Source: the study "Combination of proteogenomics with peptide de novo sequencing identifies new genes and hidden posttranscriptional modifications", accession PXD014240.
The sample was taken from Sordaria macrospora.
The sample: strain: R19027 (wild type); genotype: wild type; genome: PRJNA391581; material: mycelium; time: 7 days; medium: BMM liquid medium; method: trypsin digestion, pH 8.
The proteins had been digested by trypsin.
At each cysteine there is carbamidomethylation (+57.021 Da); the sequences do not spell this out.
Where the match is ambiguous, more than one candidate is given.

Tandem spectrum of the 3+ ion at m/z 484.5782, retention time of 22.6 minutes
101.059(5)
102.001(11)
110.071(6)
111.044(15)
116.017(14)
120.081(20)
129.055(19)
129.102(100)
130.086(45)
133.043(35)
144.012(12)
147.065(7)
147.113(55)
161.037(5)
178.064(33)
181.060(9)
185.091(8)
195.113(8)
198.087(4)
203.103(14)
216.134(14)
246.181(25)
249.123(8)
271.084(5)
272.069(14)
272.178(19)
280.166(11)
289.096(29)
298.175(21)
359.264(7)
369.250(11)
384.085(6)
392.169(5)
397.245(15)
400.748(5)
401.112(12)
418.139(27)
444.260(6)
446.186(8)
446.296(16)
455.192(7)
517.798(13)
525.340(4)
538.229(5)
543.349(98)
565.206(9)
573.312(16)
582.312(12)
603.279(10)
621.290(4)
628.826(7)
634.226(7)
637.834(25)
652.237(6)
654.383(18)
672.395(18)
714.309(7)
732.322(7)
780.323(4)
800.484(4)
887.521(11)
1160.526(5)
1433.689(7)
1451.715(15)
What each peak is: 147.113 (y1), 246.181 (y2), 359.264 (y3), 446.296 (y4), 543.349 (y5), 272.178 (y5++), 672.395 (y6), 800.484 (y7), 400.748 (y7++), 887.521 (y8), 444.260 (y8++), 517.798 (y9++), 582.312 (y10++), 289.096 (b2), 418.139 (b3), 565.206 (b4), 652.237 (b5), 780.323 (b6), 455.192 (b7++), 129.102 (y1-H2O), 130.086 (y1-NH3), 525.340 (y5-H2O), 654.383 (y6-H2O), 573.312 (y10-H2O++), 637.834 (y11-NH3++), 271.084 (b2-H2O), 272.069 (b2-NH3), 401.112 (b3-NH3), 634.226 (b5-H2O), 446.186 (b7-H2O++), 538.229 (b9-H2O++), 133.043 (a1), 1451.715 (parent), 185.091 (int. PS), 216.134 (int. SK), 280.166 (int. PSL-H2O), 298.175 (int. PSL), 397.245 (int. PSLV), 120.081 (F immonium)
Sequence: CQEFSKEPSLVK
Confidence: 0.99
Also possible: none close
Mods: only the fixed ones
Molecular formula: C63H102N16O21S
Monoisotopic mass: 1450.7126 Da
Precursor error: +0.1 ppm
Matched intensity: 76%
Cleavages seen: 10 of 11
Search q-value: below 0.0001
Protein's organism: Sordaria macrospora
Measured neutral mass: 1450.713 Da
Residues whose order the peaks leave open: C1-Q2